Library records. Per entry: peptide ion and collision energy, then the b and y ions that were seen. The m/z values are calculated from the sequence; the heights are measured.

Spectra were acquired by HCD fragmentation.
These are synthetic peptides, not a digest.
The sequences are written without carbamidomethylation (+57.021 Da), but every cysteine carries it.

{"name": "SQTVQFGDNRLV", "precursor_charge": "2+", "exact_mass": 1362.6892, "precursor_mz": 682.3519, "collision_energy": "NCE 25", "mz_values": [216.098,231.170,317.146,387.271,416.214,474.749,501.314,524.283,544.273,567.270,574.807,616.341,623.812,638.836,673.363,691.341,748.362,820.431,863.389,948.490,1047.558,1133.533,1148.606], "intensity_values": [75,5,43,4,19,8,15,2,12,13,9,8,11,2,100,10,1,63,1,76,25,3,38], "annotation": ["b2","y2","b3","y3","b4","y8(2+)","y4","y9(2+)","b5","b10(2+)","y10(2+)","y5","b11(2+)","y11(2+)","y6","b6","b7","y7","b8","y8","y9","b10","y10"]}

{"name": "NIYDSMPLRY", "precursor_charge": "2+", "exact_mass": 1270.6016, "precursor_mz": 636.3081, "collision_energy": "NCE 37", "mz_values": [182.081,228.134,338.182,391.198,451.266,548.319,679.360,766.392,881.419,1044.482], "intensity_values": [1,23,5,5,2,44,11,93,67,100], "annotation": ["y1","b2","y2","b3","y3","y4","y5","y6","y7","y8"]}

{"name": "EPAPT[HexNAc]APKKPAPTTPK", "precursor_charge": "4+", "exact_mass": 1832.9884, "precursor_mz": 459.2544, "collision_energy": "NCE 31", "mz_values": [147.113,227.103,244.166,272.160,345.213,356.205,420.253,446.261,484.300,512.959,532.827,536.638,543.314,563.302,568.345,614.351,711.404,720.409,768.935,839.499,1064.646], "intensity_values": [14,2,48,19,7,45,10,7,2,29,58,9,79,2,42,13,100,11,2,11,17], "annotation": ["y1","b2","y2","y5(2+)","y3","y7(2+)","y8(2+)","y4","y9(2+)","y13(3+)","y10(2+)","y14(3+)","y5","b15(3+)","y11(2+)","y6","y7","y12(2+)","y13(2+)","y8","y10"]}

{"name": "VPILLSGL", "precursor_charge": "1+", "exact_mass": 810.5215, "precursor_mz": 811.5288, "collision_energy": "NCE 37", "mz_values": [132.102,189.123,197.128,276.155,310.213,389.239,423.297,502.324,536.381,623.413,712.460], "intensity_values": [6,7,100,14,78,3,61,1,6,1,1], "annotation": ["y1","y2","b2","y3","b3","y4","b4","y5","b5","b6","y7"]}

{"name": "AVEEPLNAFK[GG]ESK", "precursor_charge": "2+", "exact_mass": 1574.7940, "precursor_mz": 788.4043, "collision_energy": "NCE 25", "mz_values": [147.113,171.113,234.145,300.155,363.187,429.198,526.251,574.309,605.325,638.830,639.335,703.352,752.394,752.886,753.378,823.431,824.415,937.474,971.483,1050.558,1147.611,1213.621,1276.653,1405.696], "intensity_values": [2,28,7,24,7,25,2,45,9,9,10,18,12,3,11,11,9,17,2,9,100,2,12,10], "annotation": ["y1","b2","y2","b3","y3","b4","b5","y9(2+)","y4","y10(2+)","b6","y11(2+)","y5","y12(2+)","b7","y6","b8","y7","b9","y8","y9","b10","y10","y11"]}

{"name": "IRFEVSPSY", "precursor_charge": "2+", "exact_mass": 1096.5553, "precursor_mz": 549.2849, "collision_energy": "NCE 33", "mz_values": [182.081,269.113,270.192,366.166,366.706,415.232,417.261,453.198,546.303,645.372,732.404,916.489], "intensity_values": [32,16,4,40,5,7,2,7,32,30,100,32], "annotation": ["y1","y2","b2","y3","b6(2+)","b7(2+)","b3","y4","b4","b5","b6","b8"]}

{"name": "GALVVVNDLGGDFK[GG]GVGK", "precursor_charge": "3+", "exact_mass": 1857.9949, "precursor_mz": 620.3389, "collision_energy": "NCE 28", "mz_values": [129.066,147.113,204.134,242.150,303.203,341.218,360.224,375.219,432.732,440.287,461.243,489.754,539.355,546.296,602.362,603.809,660.831,710.365,749.430,759.899,809.433,864.457,865.975,921.479,978.500,1091.584,1206.611,1320.654,1419.723], "intensity_values": [5,5,30,95,4,43,23,1,1,13,3,6,2,10,8,9,48,67,10,100,41,7,5,18,74,17,12,16,3], "annotation": ["b2","y1","y2","b3","y3","b4","y4","y6(2+)","y7(2+)","b5","y8(2+)","y9(2+)","b6","y10(2+)","y5","y11(2+)","y12(2+)","y13(2+)","y6","y14(2+)","y15(2+)","y7","y16(2+)","y8","y9","y10","y11","y12","y13"]}

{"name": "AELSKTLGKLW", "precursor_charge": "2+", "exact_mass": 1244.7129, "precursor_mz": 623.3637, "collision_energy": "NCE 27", "mz_values": [201.087,205.097,314.171,318.181,401.203,423.266,446.276,464.777,466.782,503.298,521.319,523.324,529.298,587.845,616.382,630.346,717.429,743.430,800.451,845.524,928.546,932.556,1041.630,1045.641], "intensity_values": [55,46,17,57,15,4,5,9,12,23,100,61,8,16,12,13,30,15,12,15,45,35,31,23], "annotation": ["b2","y1","b3","y2","b4","y7(2+)","y3","b9(2+)","y8(2+)","y4","b10(2+)","y9(2+)","b5","y10(2+)","y5","b6","y6","b7","b8","y7","b9","y8","b10","y9"]}

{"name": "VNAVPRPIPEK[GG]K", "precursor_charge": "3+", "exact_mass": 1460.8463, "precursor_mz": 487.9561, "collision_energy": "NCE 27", "mz_values": [147.113,214.119,285.156,308.177,384.224,389.251,539.822,589.356,615.346,624.875,681.896,825.483,1078.637], "intensity_values": [3,18,16,3,1,9,100,22,14,91,75,4,5], "annotation": ["y1","b2","b3","y4(2+)","b4","y2","y8(2+)","y9(2+)","y4","y10(2+)","y11(2+)","y6","y8"]}

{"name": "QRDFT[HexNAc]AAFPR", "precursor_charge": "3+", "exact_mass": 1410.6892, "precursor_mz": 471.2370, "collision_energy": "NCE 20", "mz_values": [210.124,272.172,281.161,285.167,419.240,490.277,547.262,561.314], "intensity_values": [13,63,18,15,73,100,19,72], "annotation": ["y3(2+)","y2","y5(2+)","b2","y3","y4","b4","y5"]}

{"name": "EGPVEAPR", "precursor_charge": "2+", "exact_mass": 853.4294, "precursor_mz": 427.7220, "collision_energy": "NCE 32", "mz_values": [175.119,187.071,272.172,284.124,334.690,343.209,363.201,472.251,571.320,668.373,725.394], "intensity_values": [11,2,16,1,34,54,2,100,36,11,4], "annotation": ["y1","b2","y2","b3","y6(2+)","y3","y7(2+)","y4","y5","y6","y7"]}

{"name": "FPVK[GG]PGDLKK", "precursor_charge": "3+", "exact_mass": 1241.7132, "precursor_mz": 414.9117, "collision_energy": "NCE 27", "mz_values": [147.113,194.650,245.128,275.208,293.671,329.200,344.197,388.292,450.269,499.803,503.319,548.330,560.340,586.335,657.393,855.436,899.531,998.599], "intensity_values": [12,11,11,7,8,11,4,16,19,25,5,100,10,7,66,2,8,1], "annotation": ["y1","y3(2+)","b2","y2","b4(2+)","y6(2+)","b3","y3","y7(2+)","y8(2+)","y4","y9(2+)","y5","b4","y6","b7","y7","y8"]}

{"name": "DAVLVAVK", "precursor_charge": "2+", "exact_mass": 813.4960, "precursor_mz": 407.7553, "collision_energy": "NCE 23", "mz_values": [147.113,187.071,246.181,265.189,286.140,314.723,317.218,350.242,399.224,416.287,498.292,529.371,569.329,628.439,699.476], "intensity_values": [5,59,5,1,26,17,12,2,5,30,1,100,2,85,1], "annotation": ["y1","b2","y2","y5(2+)","b3","y6(2+)","y3","y7(2+)","b4","y4","b5","y5","b6","y6","y7"]}